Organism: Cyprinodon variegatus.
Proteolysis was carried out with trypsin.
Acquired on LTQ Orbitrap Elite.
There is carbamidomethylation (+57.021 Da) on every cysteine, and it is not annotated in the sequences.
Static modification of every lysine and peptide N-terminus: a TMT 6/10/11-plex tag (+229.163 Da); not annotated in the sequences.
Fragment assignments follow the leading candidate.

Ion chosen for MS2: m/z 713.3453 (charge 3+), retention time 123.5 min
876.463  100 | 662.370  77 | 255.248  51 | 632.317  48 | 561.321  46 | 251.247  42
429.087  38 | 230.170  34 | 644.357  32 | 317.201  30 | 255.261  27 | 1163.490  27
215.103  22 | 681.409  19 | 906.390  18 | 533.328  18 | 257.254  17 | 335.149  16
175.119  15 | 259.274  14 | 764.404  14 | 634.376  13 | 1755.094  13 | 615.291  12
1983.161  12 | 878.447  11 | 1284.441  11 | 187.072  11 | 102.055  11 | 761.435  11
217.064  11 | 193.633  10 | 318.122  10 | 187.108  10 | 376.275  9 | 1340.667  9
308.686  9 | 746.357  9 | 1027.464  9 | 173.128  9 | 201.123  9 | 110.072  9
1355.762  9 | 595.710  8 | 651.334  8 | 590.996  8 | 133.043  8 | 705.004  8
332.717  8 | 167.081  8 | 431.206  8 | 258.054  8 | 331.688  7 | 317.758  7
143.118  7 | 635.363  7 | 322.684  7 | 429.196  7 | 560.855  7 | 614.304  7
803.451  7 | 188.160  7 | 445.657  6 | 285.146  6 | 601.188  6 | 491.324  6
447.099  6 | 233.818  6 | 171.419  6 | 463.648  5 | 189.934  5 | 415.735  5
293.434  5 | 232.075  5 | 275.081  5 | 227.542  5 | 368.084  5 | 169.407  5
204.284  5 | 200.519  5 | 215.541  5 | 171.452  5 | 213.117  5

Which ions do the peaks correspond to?
y1+ +R (175.119), y2+ +C (335.149), y5+ +PSL (632.317), y6+ +N (746.357), y7+ +C (906.390), y10+ +GEA (1163.490), b1+ +S (317.201), b3+ +PF (561.321), b4+ +T (662.370), b5+ +V (761.435), b6+ +D (876.463), y2-NH3+ (318.122), y3-NH3+ (431.206), y5-H2O+ (614.304), y5-NH3+ (615.291), b4-H2O+ (644.357), a3+ (533.328), a4+ (634.376), int TV-CO (173.128), int GE (187.072), int VD-CO (187.108), int TV (201.123), int VD (215.103), int AC (232.075), int CN (275.081), immonium E (102.055), immonium C(cam) (133.043), tag ion (230.170)

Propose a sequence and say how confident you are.
SPFTVDVGEACNPSLCR
Conf.: very strong

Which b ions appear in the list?
b1, b3, b4, b5 and b6.